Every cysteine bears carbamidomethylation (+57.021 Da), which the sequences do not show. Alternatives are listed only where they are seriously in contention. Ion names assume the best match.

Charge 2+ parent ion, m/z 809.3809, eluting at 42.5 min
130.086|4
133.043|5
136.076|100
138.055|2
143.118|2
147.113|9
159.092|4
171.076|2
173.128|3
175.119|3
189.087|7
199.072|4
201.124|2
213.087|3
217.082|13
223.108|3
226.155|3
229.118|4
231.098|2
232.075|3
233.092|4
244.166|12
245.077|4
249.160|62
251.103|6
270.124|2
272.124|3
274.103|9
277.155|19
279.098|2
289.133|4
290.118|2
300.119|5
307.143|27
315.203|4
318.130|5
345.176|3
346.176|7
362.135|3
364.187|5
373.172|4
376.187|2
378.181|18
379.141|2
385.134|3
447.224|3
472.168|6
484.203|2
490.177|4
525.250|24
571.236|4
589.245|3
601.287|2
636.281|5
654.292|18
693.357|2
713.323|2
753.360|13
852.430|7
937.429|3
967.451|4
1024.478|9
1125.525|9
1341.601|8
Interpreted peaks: 147.11 (y1); 307.14 (y2); 378.18 (y3); 525.25 (y4); 654.29 (y5); 753.36 (y6); 852.43 (y7); 967.45 (y8); 1024.48 (y9); 1125.53 (y10); 1341.60 (y12); 277.16 (b2); 364.19 (b3); 130.09 (y1-NH3); 289.13 (y2-H2O); 290.12 (y2-NH3); 636.28 (y5-H2O); 346.18 (b3-H2O); 249.16 (a2); 189.09 (int(SE-CO)); 199.07 (int(SE-H2O)); 201.12 (int(VE-CO)); 213.09 (int(ET-H2O)); 217.08 (int(SE)); 223.11 (int(YS-CO)); 229.12 (int(VE)); 231.10 (int(ET)); 232.08 (int(AC)); 233.09 (int(YS-H2O)); 251.10 (int(YS)); 272.12 (int(GDV)); 274.10 (int(TGD)); 300.12 (int(SET-H2O)); 318.13 (int(SET)); 373.17 (int(TGDV)); 376.19 (int(VEF)); 379.14 (int(FAC)); 447.22 (int(VEFA)); 133.04 (imm. C(cam)); 136.08 (imm. Y)
Likeliest peptide: LYSETGDVVEFACK (prob. 99%)
Elemental formula: C71H108N16O25S | Calculated mass: 1616.7392 Da | Explained intensity: 85% | Bond coverage: 12 of 13 | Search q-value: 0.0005 | Observed mass: 1616.747 Da | Residues the ladder does not order: L1-Y2

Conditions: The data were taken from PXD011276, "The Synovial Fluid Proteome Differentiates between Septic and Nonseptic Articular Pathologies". Biological source: Equus caballus. Sample details: material: synovial fluid; health: healthy; collection: post mortem, abattoir; extract: ProteoMiner low-abundance protein enrichment, on-bead tryptic digest. Peptides were generated by digestion with trypsin. Run on Q Exactive.